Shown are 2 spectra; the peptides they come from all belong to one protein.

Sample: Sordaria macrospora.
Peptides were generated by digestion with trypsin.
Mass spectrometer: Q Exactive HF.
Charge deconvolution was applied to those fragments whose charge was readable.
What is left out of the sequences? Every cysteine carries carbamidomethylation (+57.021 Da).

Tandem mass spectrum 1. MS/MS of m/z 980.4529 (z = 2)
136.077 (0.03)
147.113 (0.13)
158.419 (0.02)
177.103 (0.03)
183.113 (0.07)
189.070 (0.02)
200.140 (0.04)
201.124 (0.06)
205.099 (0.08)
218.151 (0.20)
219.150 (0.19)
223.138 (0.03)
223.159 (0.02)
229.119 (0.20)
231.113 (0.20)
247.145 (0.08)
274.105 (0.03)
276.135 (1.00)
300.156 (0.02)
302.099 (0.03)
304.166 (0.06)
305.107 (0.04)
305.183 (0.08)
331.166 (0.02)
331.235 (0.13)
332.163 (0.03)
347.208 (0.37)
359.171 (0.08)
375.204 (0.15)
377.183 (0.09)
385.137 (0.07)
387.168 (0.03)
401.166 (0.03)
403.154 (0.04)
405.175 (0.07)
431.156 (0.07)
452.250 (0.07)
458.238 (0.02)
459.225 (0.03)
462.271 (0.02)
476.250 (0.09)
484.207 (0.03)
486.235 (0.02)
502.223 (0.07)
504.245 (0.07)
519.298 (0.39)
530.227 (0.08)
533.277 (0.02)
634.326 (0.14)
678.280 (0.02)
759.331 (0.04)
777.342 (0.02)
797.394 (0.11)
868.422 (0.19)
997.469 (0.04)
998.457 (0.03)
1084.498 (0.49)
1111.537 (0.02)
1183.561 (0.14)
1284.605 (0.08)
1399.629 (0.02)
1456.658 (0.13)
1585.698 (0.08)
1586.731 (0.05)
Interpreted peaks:
b(3) 276.135
y(10) 1084.498
y(5) 519.298
a(4) 347.208
y(2) 218.151
int. VE 229.119
int. FV-CO 219.150
y(8) 868.422
b(4) 375.204
y(6) 634.326
y(11) 1183.561
y(3) 331.235
y(14) 1456.658
y(1) 147.113
y(7) 797.394
a(5) 476.250
int. FV 247.145
y(15) 1585.698
int. GF 205.099
y(12) 1284.605
b(5) 504.245
y(2)-NH3 201.124
int. GFV 304.166
y(2)-H2O 200.140
y(9) 997.469
b(8)-H2O 759.331
int. EGD 302.099
int. GF-CO 177.103
int. VEGD 401.166
Imm-Y 136.077
int. GDT 274.105
y(13) 1399.629
y(4) 462.271
b(8) 777.342
int. GM 189.070
b(5)-H2O 486.235
Rank 1: AGFVEGDTVSEAYDGMIAK
Confidence in the match: secure
Not ruled out: -

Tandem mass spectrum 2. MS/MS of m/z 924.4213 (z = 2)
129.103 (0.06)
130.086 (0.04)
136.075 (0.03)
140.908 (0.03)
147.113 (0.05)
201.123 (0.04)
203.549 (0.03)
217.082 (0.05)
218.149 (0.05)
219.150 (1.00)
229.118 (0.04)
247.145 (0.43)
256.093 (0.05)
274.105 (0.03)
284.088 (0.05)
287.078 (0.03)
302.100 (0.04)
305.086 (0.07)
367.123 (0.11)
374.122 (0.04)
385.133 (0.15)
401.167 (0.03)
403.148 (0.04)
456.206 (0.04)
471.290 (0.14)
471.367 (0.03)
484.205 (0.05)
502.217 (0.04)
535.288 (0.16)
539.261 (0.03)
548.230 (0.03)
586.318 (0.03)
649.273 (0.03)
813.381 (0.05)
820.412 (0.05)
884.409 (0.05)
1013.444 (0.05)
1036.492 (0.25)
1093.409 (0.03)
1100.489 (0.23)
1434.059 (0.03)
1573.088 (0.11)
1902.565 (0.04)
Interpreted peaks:
a(2) 219.150
b(2) 247.145
y(10)-CH4SO 1036.492
y(10) 1100.489
y(5) 535.288
y(5)-CH4SO 471.290
y(1)-H2O 129.103
int. DT 217.082
y(7) 813.381
y(8) 884.409
y(2) 218.149
y(9) 1013.444
y(1) 147.113
y(8)-CH4SO 820.412
y(1)-NH3 130.086
int. VE 229.118
y(2)-NH3 201.123
b(6) 649.273
Imm-Y 136.075
int. VEGD 401.167
y(6)-CH4SO 586.318
b(5) 548.230
Rank 1: FVEGDTVSEAYDGM[Oxidation]IAK
Confidence in the match: secure
Not ruled out: -

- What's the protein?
  Uncharacterized protein (SMACR_01282, A0A8S8ZXI4).

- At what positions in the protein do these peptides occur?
  AGFVEGDTVSEAYDGMIAK (426-444), FVEGDTVSEAYDGMIAK (428-444).

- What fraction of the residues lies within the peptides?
  19 of 743 amino acid residues (3%).